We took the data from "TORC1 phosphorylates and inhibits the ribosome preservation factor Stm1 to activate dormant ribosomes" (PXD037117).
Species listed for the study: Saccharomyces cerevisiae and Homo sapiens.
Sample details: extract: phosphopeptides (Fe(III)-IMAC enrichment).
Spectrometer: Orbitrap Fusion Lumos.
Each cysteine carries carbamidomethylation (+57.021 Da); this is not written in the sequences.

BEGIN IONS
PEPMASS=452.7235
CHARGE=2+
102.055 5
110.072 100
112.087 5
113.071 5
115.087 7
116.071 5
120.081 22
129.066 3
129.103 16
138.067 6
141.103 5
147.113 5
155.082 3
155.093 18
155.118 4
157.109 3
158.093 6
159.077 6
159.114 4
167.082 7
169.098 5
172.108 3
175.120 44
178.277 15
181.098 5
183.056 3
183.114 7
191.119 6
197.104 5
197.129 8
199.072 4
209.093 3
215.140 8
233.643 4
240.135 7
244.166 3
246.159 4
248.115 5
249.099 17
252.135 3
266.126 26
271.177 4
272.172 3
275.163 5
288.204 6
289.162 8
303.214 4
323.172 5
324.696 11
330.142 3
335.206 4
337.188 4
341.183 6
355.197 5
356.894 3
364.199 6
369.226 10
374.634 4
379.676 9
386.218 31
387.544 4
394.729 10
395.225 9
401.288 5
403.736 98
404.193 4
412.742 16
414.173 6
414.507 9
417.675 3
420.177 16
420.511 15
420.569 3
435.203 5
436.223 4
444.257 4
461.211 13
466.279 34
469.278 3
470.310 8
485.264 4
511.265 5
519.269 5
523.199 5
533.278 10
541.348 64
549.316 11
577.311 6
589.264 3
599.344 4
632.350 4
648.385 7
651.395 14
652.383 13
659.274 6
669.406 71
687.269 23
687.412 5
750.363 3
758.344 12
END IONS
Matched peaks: 175.120 [y_1 +R]; 246.159 [y_2 +A]; 659.274 [b_6]; 330.142 [b_6^2+]; 157.109 [y_1-H2O]; 158.093 [y_1-NH3]; 386.218 [y_4-H3PO4]; 669.406 [y_7-H3PO4]; 750.363 [y_7-NH3]; 335.206 [y_7-H3PO4^2+]; 632.350 [b_7-H3PO4]; 403.736 [precursor-H3PO4^2+]; 110.072 [imm(H)]; 112.087 [imm(R-NH3)]
Candidates, best first:
1. HAVLAS(ph)AR (confidence 98%)
Chemical formula: C35H62N13O13P; Share of listed intensity explained: 35%; Backbone bonds with an ion: 2 of 7; Neutral mass: 903.432 Da; Stretches of unproven order: H1-S6